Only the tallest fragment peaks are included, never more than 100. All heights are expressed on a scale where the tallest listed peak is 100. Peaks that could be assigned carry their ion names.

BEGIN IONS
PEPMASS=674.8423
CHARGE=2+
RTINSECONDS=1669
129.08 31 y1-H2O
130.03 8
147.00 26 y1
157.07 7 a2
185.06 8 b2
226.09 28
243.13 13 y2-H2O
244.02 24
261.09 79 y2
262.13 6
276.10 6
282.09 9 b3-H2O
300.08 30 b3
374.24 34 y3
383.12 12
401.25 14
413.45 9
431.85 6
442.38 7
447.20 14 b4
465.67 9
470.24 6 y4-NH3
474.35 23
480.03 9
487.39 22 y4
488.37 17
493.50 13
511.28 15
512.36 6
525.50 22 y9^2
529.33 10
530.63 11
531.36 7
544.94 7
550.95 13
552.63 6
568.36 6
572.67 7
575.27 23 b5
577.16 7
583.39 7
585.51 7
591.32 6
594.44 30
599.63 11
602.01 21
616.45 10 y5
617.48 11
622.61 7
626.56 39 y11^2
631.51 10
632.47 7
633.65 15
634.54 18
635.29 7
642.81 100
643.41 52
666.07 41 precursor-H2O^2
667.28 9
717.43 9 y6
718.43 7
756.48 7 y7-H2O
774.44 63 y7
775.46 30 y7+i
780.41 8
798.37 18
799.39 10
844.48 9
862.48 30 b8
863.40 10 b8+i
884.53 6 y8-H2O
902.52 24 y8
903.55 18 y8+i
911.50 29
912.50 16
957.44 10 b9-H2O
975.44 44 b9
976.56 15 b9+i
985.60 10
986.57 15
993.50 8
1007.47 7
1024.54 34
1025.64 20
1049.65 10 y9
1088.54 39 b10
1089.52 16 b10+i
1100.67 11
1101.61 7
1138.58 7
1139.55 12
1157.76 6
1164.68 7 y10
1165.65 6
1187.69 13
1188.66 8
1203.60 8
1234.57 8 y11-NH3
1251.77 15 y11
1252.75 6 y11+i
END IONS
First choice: PSDM[+15.9949]KGTEILNK, probability 0.90; or QDEDGFAVLNLK, probability 0.05
More than one peptide fits the precursor and some of the fragments.
Backbone bonds with an ion: 11 of 11 | Order not fixed by the main ion series: none

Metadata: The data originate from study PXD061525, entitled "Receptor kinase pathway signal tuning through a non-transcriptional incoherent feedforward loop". The sample was taken from Arabidopsis thaliana. Recorded for this sample: treatment: CLE45 peptide; material: roots; dose: 20 nM; time: 3 h treatment; extract: anti-GFP immunoprecipitate, gel lane 15-250 kDa. The peptides come from proteins digested with trypsin. What were the spectra measured on? Orbitrap Fusion. Fragment masses are of low resolution, good to about 0.5 m/z.